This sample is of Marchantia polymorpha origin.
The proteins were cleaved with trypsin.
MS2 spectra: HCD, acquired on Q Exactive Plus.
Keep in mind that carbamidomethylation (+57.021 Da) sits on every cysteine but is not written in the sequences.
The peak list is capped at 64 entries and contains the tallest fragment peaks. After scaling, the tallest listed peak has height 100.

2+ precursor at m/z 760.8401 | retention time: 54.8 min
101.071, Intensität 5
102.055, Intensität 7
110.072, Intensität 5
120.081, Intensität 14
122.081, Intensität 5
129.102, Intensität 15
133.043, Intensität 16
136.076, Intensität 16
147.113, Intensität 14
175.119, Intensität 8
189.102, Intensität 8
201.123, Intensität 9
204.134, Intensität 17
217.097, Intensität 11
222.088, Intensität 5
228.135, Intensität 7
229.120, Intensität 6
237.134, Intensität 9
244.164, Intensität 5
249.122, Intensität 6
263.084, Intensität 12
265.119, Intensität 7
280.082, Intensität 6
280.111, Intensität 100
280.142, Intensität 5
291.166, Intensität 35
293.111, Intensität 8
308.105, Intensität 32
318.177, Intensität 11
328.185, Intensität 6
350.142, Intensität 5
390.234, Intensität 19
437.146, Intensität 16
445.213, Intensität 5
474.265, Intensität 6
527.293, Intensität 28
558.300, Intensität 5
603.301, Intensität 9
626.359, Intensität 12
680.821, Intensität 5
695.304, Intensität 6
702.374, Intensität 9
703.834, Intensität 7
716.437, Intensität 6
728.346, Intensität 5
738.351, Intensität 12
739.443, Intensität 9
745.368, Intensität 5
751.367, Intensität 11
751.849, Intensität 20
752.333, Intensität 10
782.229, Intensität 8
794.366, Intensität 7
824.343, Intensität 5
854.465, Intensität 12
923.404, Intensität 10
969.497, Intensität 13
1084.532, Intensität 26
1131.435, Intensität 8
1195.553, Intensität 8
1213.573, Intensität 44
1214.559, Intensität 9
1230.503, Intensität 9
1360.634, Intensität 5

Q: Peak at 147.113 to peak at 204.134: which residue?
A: The distance between the peaks is 57.021, which fits the residue mass of glycine (G), 57.021.

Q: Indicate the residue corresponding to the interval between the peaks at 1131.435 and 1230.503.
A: Measured gap 99.068 versus residue mass 99.068: a match to valine (V).

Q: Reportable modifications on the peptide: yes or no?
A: No modification to report.

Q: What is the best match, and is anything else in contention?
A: CFEDDDIVHVSGK
Posterior probability: 0.99

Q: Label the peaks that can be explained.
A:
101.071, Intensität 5 ?
102.055, Intensität 7 Imm-E
110.072, Intensität 5 Imm-H
120.081, Intensität 14 Imm-F
122.081, Intensität 5 ?
129.102, Intensität 15 y1-H2O
133.043, Intensität 16 a1
136.076, Intensität 16 ?
147.113, Intensität 14 y1
175.119, Intensität 8 ?
189.102, Intensität 8 ?
201.123, Intensität 9 int DI-CO
204.134, Intensität 17 y2
217.097, Intensität 11 ?
222.088, Intensität 5 ?
228.135, Intensität 7 ?
229.120, Intensität 6 int DI
237.134, Intensität 9 int VH
244.164, Intensität 5 ?
249.122, Intensität 6 ?
263.084, Intensität 12 ?
265.119, Intensität 7 ?
280.082, Intensität 6 ?
280.111, Intensität 100 a2
280.142, Intensität 5 ?
291.166, Intensität 35 y3
293.111, Intensität 8 ?
308.105, Intensität 32 b2
318.177, Intensität 11 ?
328.185, Intensität 6 int DIV
350.142, Intensität 5 ?
390.234, Intensität 19 y4
437.146, Intensität 16 b3
445.213, Intensität 5 ?
474.265, Intensität 6 ?
527.293, Intensität 28 y5
558.300, Intensität 5 ?
603.301, Intensität 9 ?
626.359, Intensität 12 y6
680.821, Intensität 5 y12²⁺
695.304, Intensität 6 ?
702.374, Intensität 9 ?
703.834, Intensität 7 ?
716.437, Intensität 6 ?
728.346, Intensität 5 ?
738.351, Intensität 12 ?
739.443, Intensität 9 y7
745.368, Intensität 5 ?
751.367, Intensität 11 ?
751.849, Intensität 20 ?
752.333, Intensität 10 p-NH3²⁺
782.229, Intensität 8 b6
794.366, Intensität 7 ?
824.343, Intensität 5 ?
854.465, Intensität 12 y8
923.404, Intensität 10 ?
969.497, Intensität 13 y9
1084.532, Intensität 26 y10
1131.435, Intensität 8 b9
1195.553, Intensität 8 y11-H2O
1213.573, Intensität 44 y11
1214.559, Intensität 9 ?
1230.503, Intensität 9 b10
1360.634, Intensität 5 y12